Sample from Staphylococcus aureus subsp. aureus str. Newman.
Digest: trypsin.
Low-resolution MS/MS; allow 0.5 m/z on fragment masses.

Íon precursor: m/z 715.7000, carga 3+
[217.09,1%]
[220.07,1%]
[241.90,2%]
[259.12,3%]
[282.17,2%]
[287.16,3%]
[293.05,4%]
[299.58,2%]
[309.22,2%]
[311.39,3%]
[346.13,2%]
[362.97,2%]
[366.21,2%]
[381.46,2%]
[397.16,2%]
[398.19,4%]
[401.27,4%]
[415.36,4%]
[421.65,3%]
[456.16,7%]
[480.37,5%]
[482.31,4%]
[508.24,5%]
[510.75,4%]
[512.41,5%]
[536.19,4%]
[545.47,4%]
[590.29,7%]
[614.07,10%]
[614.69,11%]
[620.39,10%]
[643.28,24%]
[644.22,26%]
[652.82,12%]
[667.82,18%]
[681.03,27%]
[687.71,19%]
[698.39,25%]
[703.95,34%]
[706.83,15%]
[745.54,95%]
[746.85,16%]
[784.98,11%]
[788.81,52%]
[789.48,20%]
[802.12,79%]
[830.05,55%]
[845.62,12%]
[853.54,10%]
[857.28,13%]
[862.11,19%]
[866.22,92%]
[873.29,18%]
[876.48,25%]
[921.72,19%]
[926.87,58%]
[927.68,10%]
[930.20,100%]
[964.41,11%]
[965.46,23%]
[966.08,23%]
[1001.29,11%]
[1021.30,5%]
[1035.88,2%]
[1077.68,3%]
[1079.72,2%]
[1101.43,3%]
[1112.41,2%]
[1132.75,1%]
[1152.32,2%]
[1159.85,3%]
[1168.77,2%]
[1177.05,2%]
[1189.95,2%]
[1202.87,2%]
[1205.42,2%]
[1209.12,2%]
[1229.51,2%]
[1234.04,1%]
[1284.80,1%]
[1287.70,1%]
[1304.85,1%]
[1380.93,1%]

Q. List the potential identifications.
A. GSAAQQLGQYVYEQGFK(+8)PR(+10) - 99%

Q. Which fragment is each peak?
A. y2 282.17 | y10^2 652.82 | y12^2 745.54 | y13^2 802.12 | y14^2 866.22 | y15^2 930.20 | y15^3 620.39 | y16^2 965.46 | y17^2 1001.29 | y17^3 667.82 | b4 287.16 | b5 415.36 | b13^2 698.39 | y3-NH3 401.27 | b5-H2O 397.16 | b5-NH3 398.19 | a4 259.12 | y16^3 or y10-H2O^2 644.22

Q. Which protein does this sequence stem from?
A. Putative pyridoxal phosphate-dependent acyltransferase (D7S40_05330, A0A641A8H0), residues 275 to 293; it is shared, with other genes numbering 9.

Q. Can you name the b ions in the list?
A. b4, b5 and b13.

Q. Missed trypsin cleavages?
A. None were missed.